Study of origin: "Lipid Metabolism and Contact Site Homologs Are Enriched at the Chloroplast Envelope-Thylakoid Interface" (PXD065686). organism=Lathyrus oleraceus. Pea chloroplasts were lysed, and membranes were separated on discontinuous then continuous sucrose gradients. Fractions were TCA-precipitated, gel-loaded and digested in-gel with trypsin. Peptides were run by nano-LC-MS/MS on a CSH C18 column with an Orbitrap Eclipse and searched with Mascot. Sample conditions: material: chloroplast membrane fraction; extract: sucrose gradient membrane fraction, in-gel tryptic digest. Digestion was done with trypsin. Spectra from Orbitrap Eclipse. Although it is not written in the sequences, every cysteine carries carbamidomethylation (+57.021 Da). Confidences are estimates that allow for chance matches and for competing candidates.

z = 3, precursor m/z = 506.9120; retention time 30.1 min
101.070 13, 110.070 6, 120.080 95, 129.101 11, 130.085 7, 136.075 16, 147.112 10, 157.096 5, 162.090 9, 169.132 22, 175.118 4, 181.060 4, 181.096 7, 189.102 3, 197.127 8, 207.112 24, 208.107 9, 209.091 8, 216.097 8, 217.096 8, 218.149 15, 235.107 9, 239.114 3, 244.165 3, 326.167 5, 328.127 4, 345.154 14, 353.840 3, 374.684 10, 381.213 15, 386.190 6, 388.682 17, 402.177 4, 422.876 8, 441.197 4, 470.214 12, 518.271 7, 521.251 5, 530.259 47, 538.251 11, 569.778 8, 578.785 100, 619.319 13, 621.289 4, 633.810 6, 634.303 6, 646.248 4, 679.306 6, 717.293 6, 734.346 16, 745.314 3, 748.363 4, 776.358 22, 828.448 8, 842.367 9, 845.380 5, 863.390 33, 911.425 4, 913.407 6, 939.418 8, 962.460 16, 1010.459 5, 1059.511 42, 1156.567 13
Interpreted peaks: 101.070 is imm(Q) | 110.070 is imm(H) | 120.080 is imm(F) | 129.101 is y1-H2O | 130.085 is y1-NH3 | 136.075 is imm(Y) | 147.112 is y1 | 169.132 is internal PV-CO | 197.127 is internal PV | 207.112 is a2 | 216.097 is internal SQ | 217.096 is b2-H2O | 218.149 is y2 | 235.107 is b2 | 239.114 is internal TH | 345.154 is b3-H2O | 381.213 is y3 | 386.190 is y10 3+ | 402.177 is internal THY | 441.197 is internal PVED | 518.271 is y4 | 521.251 is y9-H2O 2+ | 530.259 is y9 2+ | 538.251 is internal PPVED | 569.778 is y10-H2O 2+ | 578.785 is y10 2+ | 619.319 is y5 | 633.810 is y11-H2O 2+ | 634.303 is y11-NH3 2+ | 679.306 is internal PVEDTH | 734.346 is y6 | 845.380 is y7-H2O | 863.390 is y7 | 962.460 is y8 | 1059.511 is y9 | 1156.567 is y10
ID: FSQPPVEDTHYAK
Match confidence: 0.99
PTMs: none; Formula: C69H99N17O22; Monoisotopic mass: 1517.7151 Da; Error: -0.6 ppm; Intensity explained: 77%; Protein: SAM domain-containing protein (KIW84_052208, A0A9D4WM32); Protein positions: 189-201; Taxon: Pisum sativum; Observed mass: 1517.714 Da; Residues whose order the peaks leave open: F1-S2